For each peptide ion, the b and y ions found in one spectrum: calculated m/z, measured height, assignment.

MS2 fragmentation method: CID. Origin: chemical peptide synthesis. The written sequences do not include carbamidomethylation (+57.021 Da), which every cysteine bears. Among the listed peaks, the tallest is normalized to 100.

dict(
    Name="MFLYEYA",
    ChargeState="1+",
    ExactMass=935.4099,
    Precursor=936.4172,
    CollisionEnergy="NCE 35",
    peaks={279.1162: (1, "b2+"), 392.2002: (7, "b3+"), 545.2242: (7, "y4+"), 555.2635: (9, "b4+"), 658.3083: (5, "y5+"), 684.3062: (41, "b5+"), 805.3767: (2, "y6+"), 847.3695: (100, "b6+")}
)

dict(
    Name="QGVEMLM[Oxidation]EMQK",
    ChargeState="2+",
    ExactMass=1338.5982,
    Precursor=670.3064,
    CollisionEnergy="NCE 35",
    peaks={275.1714: (8, "y2+"), 285.1557: (25, "b3+"), 398.1906: (8, "y6++"), 406.2119: (33, "y3+"), 528.2321: (58, "y8++"), 535.2545: (58, "y4+"), 545.2388: (17, "b5+"), 658.3229: (17, "b6+"), 682.2899: (100, "y5+"), 795.3739: (83, "y6+"), 805.3583: (8, "b7+"), 926.4144: (75, "y7+"), 934.4009: (8, "b8+"), 1055.4570: (58, "y8+"), 1154.5254: (8, "y9+"), 1193.4999: (17, "b10+")}
)

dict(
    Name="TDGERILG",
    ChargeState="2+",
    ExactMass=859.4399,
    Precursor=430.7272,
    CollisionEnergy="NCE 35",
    peaks={189.1234: (15, "y2+"), 217.0819: (7, "b2+"), 229.6579: (3, "y4++"), 274.1034: (4, "b3+"), 302.2074: (3, "y3+"), 322.6899: (12, "y6++"), 336.6692: (15, "b6++"), 380.2034: (38, "y7++"), 393.2112: (100, "b7++"), 403.1460: (11, "b4+"), 458.3085: (10, "y4+"), 559.2471: (7, "b5+"), 587.3511: (9, "y5+"), 644.3726: (16, "y6+"), 672.3311: (40, "b6+"), 759.3995: (15, "y7+"), 785.4152: (1, "b7+")}
)

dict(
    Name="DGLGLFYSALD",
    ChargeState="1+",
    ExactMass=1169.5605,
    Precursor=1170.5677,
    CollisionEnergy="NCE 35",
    peaks={456.2453: (1, "b5+"), 568.2613: (5, "y5+"), 603.3137: (5, "b6+"), 715.3297: (7, "y6+"), 766.3770: (18, "b7+"), 828.4138: (2, "y7+"), 853.4091: (12, "b8+"), 885.4352: (4, "y8+"), 924.4462: (52, "b9+"), 998.5193: (3, "y9+"), 1037.5303: (100, "b10+"), 1055.5408: (2, "y10+")}
)

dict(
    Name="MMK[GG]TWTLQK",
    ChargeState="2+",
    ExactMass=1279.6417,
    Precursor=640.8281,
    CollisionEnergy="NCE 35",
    peaks={263.0883: (6, "b2+"), 275.1714: (8, "y2+"), 303.6405: (1, "b4++"), 338.1949: (2, "y5++"), 388.2554: (10, "y3+"), 388.7187: (7, "y6++"), 396.6802: (1, "b5++"), 447.2040: (2, "b6++"), 489.3031: (35, "y4+"), 503.7461: (5, "b7++"), 505.2261: (69, "b3+"), 509.7876: (97, "y7++"), 567.7754: (4, "b8++"), 575.3079: (49, "y8++"), 606.2738: (26, "b4+"), 675.3824: (36, "y5+"), 776.4301: (100, "y6+"), 792.3531: (21, "b5+"), 893.4008: (13, "b6+"), 1006.4849: (14, "b7+"), 1018.5680: (46, "y7+"), 1134.5435: (18, "b8+"), 1149.6085: (6, "y8+")}
)

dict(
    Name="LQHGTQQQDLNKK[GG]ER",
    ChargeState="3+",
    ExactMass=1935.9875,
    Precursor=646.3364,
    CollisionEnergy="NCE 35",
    peaks={242.1499: (3, "b2+"), 379.2088: (4, "b3+"), 451.2643: (4, "y6++"), 518.7440: (1, "b9++"), 546.2994: (3, "y3+"), 674.3944: (1, "y4+"), 700.8657: (1, "y10++"), 751.3895: (3, "y11++"), 779.9003: (27, "y12++"), 788.4373: (2, "y5+"), 848.4297: (100, "y13++"), 881.9452: (2, "b14++"), 901.5214: (1, "y6+"), 1036.4806: (1, "b9+")}
)

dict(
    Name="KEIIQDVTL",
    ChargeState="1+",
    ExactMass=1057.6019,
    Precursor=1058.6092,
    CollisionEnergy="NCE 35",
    peaks={371.2289: (3, "b3+"), 484.3130: (10, "b4+"), 575.3035: (3, "y5+"), 612.3715: (13, "b5+"), 688.3876: (2, "y6+"), 727.3985: (30, "b6+"), 801.4716: (1, "y7+"), 826.4669: (100, "b7+"), 927.5146: (61, "b8+")}
)

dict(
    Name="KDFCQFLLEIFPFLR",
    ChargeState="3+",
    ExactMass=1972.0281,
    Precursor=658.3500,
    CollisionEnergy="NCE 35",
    peaks={266.6657: (5, "y4++"), 288.2030: (1, "y2+"), 340.1471: (8, "b5++"), 391.1976: (2, "b3+"), 396.7420: (2, "y6++"), 413.6812: (1, "b6++"), 435.2714: (5, "y3+"), 461.2633: (4, "y7++"), 470.2233: (6, "b7++"), 517.8053: (11, "y8++"), 526.7653: (10, "b8++"), 532.3242: (93, "y4+"), 551.2283: (6, "b4+"), 574.3474: (4, "y9++"), 591.2866: (60, "b9++"), 647.8287: (100, "b10++"), 679.3926: (99, "y5+"), 711.9108: (3, "y11++"), 721.3629: (73, "b11++"), 769.8892: (4, "b12++"), 791.9261: (2, "y12++"), 792.4767: (31, "y6+"), 826.3552: (4, "b6+"), 843.4235: (3, "b13++"), 865.4604: (3, "y13++"), 899.9655: (7, "b14++"), 921.5193: (19, "y7+"), 922.9738: (10, "y14++"), 939.4393: (11, "b7+"), 1034.6033: (5, "y8+"), 1052.5233: (8, "b8+"), 1181.5659: (16, "b9+"), 1294.7559: (4, "y10+")}
)

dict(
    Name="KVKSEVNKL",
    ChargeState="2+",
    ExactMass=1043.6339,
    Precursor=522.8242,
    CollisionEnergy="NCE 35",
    peaks={228.1707: (4, "b2+"), 260.1969: (4, "y2+"), 345.1951: (4, "y6++"), 356.2656: (7, "b3+"), 374.2398: (6, "y3+"), 409.2425: (7, "y7++"), 443.2976: (7, "b4+"), 457.2769: (100, "b8++"), 458.7767: (15, "y8++"), 572.3402: (11, "b5+"), 602.3508: (4, "y5+"), 671.4086: (15, "b6+"), 689.3828: (19, "y6+"), 785.4516: (19, "b7+"), 817.4778: (22, "y7+"), 916.5462: (13, "y8+")}
)